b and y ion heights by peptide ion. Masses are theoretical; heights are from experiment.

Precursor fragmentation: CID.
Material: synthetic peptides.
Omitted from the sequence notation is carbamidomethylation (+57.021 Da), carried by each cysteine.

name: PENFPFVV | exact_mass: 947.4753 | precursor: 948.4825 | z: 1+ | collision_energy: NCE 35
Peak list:
341.146   30 b3
461.276   220 y4
488.214   150 b4
585.267   30 b5
608.344   70 y5
722.387   20 y6
732.335   160 b6
831.404   1000 b7

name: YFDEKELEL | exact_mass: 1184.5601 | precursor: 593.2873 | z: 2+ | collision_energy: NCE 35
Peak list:
261.145   50 y2
311.139   320 b2
342.155   30 b5++
374.229   20 y3
426.166   90 b3
463.219   200 b7++
503.271   30 y4
527.740   560 b8++
555.209   100 b4
631.366   90 y5
683.304   60 b5
760.409   130 y6
812.346   70 b6
875.436   1000 y7
925.430   370 b7
1022.504   50 y8
1054.473   460 b8

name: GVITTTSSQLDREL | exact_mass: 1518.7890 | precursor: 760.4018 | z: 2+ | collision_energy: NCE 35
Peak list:
261.145   20 y2
270.181   20 b3
371.229   50 b4
417.246   110 y3
472.277   30 b5
532.273   180 y4
573.324   50 b6
575.291   30 y10++
625.815   50 y11++
630.333   230 b12++
645.357   170 y5
660.356   40 b7
682.357   110 y12++
694.854   1000 b13++
731.891   30 y13++
747.388   20 b8
773.415   70 y6
860.447   160 y7
875.447   70 b9
947.479   180 y8
988.531   120 b10
1048.527   140 y9
1103.558   110 b11
1149.575   100 y10
1250.622   100 y11
1259.659   210 b12
1388.702   30 b13

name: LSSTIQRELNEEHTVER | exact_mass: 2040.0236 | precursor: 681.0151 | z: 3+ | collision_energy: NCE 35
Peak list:
201.123   20 b2
304.162   30 y2
321.172   80 y5++
385.693   60 y6++
389.203   10 b4
403.230   90 y3
450.215   40 y7++
458.248   30 b8++
502.287   30 b5
504.278   240 y4
507.236   80 y8++
563.778   110 y9++
571.812   20 b10++
628.299   40 y10++
630.346   20 b6
636.333   60 b11++
641.337   330 y5
700.854   20 b12++
706.350   160 y11++
769.384   180 b13++
770.379   530 y6
786.447   30 b7
819.908   100 b14++
826.921   280 y13++
869.442   40 b15++
877.445   300 y14++
899.422   130 y7
915.489   110 b8
920.961   1000 y15++
933.963   270 b16++
964.477   660 y16++
1013.465   130 y8
1028.573   80 b9
1126.549   20 y9
1142.616   30 b10
1271.659   60 b11
1400.702   80 b12

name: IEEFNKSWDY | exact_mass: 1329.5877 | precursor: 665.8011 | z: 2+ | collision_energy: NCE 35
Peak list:
243.134   250 b2
297.108   240 y2
372.177   110 b3
483.187   70 y3
517.751   40 b8++
519.245   80 b4
544.738   30 y8++
570.219   70 y4
575.264   1000 b9++
609.259   30 y9++
633.288   70 b5
698.314   90 y5
761.383   100 b6
812.357   180 y6
848.415   150 b7
959.426   220 y7
1034.494   340 b8
1088.468   460 y8
1149.521   240 b9
1217.511   40 y9

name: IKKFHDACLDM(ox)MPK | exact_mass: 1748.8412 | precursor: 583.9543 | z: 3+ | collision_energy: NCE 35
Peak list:
242.186   50 b2
244.166   60 y2
327.708   30 b5++
375.206   20 y3
385.221   100 b6++
420.740   120 b7++
455.695   40 y7++
491.214   40 y8++
500.755   110 b8++
517.350   20 b4
522.241   150 y4
548.727   50 y9++
557.297   160 b9++
614.811   200 b10++
617.257   90 y10++
637.268   130 y5
654.409   60 b5
688.328   40 b11++
690.791   150 y11++
750.352   130 y6
753.849   150 b12++
754.838   1000 y12++
769.436   40 b6
802.375   20 b13++
818.886   260 y13++
840.473   20 b7
910.383   100 y7
981.420   100 y8
1096.447   30 y9

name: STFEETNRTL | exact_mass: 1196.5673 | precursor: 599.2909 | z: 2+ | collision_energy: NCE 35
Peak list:
189.087   53 b2
336.155   27 b3
389.251   107 y3
431.717   27 y7++
465.198   120 b4
503.294   200 y4
505.251   1000 y8++
555.775   147 y9++
604.341   213 y5
695.288   67 b6
733.384   467 y6
809.331   27 b7
862.427   360 y7
1009.495   240 y8

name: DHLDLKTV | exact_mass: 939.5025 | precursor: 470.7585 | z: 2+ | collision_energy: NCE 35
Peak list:
219.134   486 y2
241.106   29 b4++
253.093   1000 b2
347.229   114 y3
361.695   57 b6++
366.177   571 b3
412.219   686 b7++
413.245   628 y7++
460.313   400 y4
481.204   543 b4
575.340   343 y5
594.288   571 b5
688.424   686 y6
722.383   1000 b6
823.431   86 b7